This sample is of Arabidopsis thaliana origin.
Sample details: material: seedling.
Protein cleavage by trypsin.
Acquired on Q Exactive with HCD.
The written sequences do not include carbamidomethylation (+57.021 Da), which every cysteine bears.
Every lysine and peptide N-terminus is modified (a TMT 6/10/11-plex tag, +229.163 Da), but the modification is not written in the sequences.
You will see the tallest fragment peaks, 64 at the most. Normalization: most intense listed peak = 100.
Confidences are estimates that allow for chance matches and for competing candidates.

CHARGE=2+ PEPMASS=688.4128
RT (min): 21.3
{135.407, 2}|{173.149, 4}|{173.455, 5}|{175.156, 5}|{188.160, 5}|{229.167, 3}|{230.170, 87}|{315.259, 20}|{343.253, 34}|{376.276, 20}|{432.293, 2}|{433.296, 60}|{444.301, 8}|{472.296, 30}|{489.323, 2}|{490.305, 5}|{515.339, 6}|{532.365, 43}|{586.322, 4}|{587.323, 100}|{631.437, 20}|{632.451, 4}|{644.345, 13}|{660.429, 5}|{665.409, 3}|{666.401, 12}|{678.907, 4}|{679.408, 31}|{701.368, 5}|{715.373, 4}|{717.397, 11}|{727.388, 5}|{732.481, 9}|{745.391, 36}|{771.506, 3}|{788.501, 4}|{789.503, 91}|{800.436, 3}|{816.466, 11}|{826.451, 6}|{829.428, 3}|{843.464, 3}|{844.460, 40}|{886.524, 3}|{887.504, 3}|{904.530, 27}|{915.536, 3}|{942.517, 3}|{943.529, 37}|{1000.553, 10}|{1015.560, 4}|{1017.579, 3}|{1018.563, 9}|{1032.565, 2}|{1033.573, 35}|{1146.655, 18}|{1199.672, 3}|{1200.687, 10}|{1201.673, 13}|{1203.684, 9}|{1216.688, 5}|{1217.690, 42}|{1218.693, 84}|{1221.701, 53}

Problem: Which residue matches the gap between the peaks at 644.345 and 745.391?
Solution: They sit 101.046 apart, and that matches threonine (T) (residue mass 101.048).

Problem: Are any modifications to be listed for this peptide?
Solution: Negative.

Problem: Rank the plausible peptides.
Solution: LEDGTVVGK [secure, 99%]

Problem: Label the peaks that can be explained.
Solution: [(230.170, "cleaved tag"), (315.259, "a1"), (343.253, "b1"), (376.276, "y1"), (433.296, "y2"), (444.301, "a2"), (472.296, "b2"), (515.339, "y3-NH3"), (532.365, "y3"), (587.323, "b3"), (631.437, "y4"), (644.345, "b4"), (679.408, "parent-H2O²⁺"), (717.397, "a5"), (727.388, "b5-H2O"), (732.481, "y5"), (745.391, "b5"), (789.503, "y6"), (816.466, "a6"), (826.451, "b6-H2O"), (844.460, "b6"), (886.524, "y7-H2O"), (887.504, "y7-NH3"), (904.530, "y7"), (915.536, "a7"), (943.529, "b7"), (1000.553, "b8"), (1015.560, "y8-H2O"), (1033.573, "y8")]

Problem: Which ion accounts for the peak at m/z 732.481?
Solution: The signal at m/z 732.481 is annotated y5: the last 5 residues (TVVGK), charge 1+.

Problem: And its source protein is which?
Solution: Peptidyl-prolyl cis-trans isomerase FKBP62 (FKBP62, Q38931), residues 184 to 192 (shared; other genes: 3).

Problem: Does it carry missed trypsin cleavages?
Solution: Count: 0.